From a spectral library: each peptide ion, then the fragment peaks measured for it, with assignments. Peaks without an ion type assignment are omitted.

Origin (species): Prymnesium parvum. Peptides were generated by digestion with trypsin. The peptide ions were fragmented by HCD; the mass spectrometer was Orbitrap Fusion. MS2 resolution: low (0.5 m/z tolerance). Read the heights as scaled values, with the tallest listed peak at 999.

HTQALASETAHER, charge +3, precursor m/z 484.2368
157.14	153	y1-H2O
175.15	632	y1
221.14	310	b2-H2O or y3++
239.13	470	b2
301.14	224	y8+++
304.13	240	y2
307.18	183	y5++
367.15	351	b3
420.18	194	b4-H2O or b8++
438.18	999	b4
441.29	711	y3
442.20	249	y3 isotope
512.29	578	y4
551.27	366	b5
604.37	139	b6-H2O
613.37	788	y5
622.35	252	b6
657.34	357	y12++
742.42	133	y6
829.40	312	y7
900.54	153	y8
Reliability: 99%

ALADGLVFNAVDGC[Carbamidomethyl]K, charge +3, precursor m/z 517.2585
129.16	161	y1-H2O
130.14	179	y1-NH3
147.13	190	y1
157.14	999	a2
185.09	499	b2
307.21	235	y2
364.14	542	y3
400.25	142	a5
428.22	253	b5
442.23	117	b9-H2O++
479.21	862	y4
513.28	187	a6
541.32	306	b6
578.27	564	y5
640.38	171	b7
649.30	423	y6
746.35	135	y7-NH3
763.43	338	y7
893.35	96	y8-NH3
910.45	445	y8
1009.42	98	y9
Reliability: 99%

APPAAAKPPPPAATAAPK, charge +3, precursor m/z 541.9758
129.16	648	y1-H2O
141.12	999	a2
147.11	144	y1
169.12	757	b2
226.13	127	y2-H2O
244.23	424	y2
266.12	101	b3
337.21	94	b4
408.14	74	b5
509.19	80	y11++
518.67	86	y17+++
533.77	88	b12++
726.32	168	y8
823.41	126	y9
920.55	175	y10
921.64	130	y10 isotope
1017.63	352	y11
Reliability: 99%

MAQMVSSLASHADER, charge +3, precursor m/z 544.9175
158.13	134	y1-NH3
175.10	901	y1
185.16	114	b2-H2O
203.11	529	b2
304.15	999	y2
314.19	229	y5++ or b3-NH3
331.16	460	b3
359.15	116	b7-H2O++
393.25	77	y7++
419.10	73	y3
490.22	172	y4
493.58	78	y9++
536.73	184	y10++
586.44	73	y11++
627.29	198	y5
628.28	96	y5 isotope
714.35	368	y6
715.16	81	y6 isotope
785.40	425	y7
898.40	83	y8
985.43	129	y9
986.49	91	y9 isotope
1072.62	239	y10
Reliability: 99%